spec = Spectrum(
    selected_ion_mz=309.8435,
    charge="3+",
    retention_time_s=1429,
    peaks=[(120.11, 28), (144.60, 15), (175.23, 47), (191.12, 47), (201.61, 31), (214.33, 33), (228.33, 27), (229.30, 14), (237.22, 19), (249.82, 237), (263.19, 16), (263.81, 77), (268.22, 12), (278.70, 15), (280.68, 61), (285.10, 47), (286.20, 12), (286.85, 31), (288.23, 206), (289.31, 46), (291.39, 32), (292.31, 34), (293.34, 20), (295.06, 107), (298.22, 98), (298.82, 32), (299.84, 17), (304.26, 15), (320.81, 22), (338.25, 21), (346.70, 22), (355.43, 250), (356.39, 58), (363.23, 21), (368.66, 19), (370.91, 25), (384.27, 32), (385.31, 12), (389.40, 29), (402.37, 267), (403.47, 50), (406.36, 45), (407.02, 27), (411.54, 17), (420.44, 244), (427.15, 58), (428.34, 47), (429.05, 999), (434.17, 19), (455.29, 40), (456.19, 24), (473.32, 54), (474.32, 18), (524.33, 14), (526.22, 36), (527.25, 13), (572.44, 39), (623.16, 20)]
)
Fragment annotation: imm F = 120.11; y1 = 175.23; b5++ = 263.81; y2 = 288.23; b6++ = 320.81; b3-H2O = 338.25; y6++ = 355.43; y3-H2O = 384.27; y3 = 402.37; y3 M+1 = 403.47; y7-NH3++ = 420.44; y7++ = 429.05; b4 = 455.29; y4 = 473.32; y4 M+1 = 474.32; y5 = 572.44
Potential peptides:
* AFHVANLR: 0.99
Modifications: none; Theoretical neutral mass: 926.5086 Da; Bonds covered: 7 of 7

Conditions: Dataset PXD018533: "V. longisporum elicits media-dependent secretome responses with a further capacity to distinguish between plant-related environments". The sample derives from Verticillium longisporum. The sample: strain: Vl43; material: culture supernatant (exoproteome); medium: simulated xylem medium; time: 4 days in test medium after 4 days pre-culture. Digestion enzyme: trypsin. Peptides were fragmented with CID and the spectra were recorded on LTQ Orbitrap Velos. The fragment scans are low resolution (about ±0.5 m/z).